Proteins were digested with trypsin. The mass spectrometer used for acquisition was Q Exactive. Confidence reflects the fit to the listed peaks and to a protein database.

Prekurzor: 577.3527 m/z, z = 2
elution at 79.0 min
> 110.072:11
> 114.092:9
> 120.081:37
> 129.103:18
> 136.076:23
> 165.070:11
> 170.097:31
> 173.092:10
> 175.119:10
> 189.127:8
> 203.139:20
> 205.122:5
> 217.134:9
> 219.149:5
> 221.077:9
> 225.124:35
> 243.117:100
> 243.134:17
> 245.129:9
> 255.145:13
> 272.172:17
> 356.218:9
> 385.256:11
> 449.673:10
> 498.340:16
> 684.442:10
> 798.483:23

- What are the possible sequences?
  (ac)-SLLNSVLLPR [very strong]

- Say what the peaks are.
  175.119 is y1, 272.172 is y2, 385.256 is y3, 498.340 is y4, 684.442 is y6, 798.483 is y7, 243.134 is b2, 356.218 is b3, 255.145 is y2-17, 225.124 is b2-18

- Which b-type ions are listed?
  b2 and b3.

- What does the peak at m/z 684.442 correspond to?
  m/z 684.442 is labelled y6, which refers to the last 6 residues (SVLLPR), charge 1+.

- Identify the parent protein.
  1-phosphatidylinositol 4,5-bisphosphate phosphodiesterase (PLCB2, A0A5F5PVV9), residues 2 to 11.

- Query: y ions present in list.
  y1, y2, y3, y4, y6 and y7.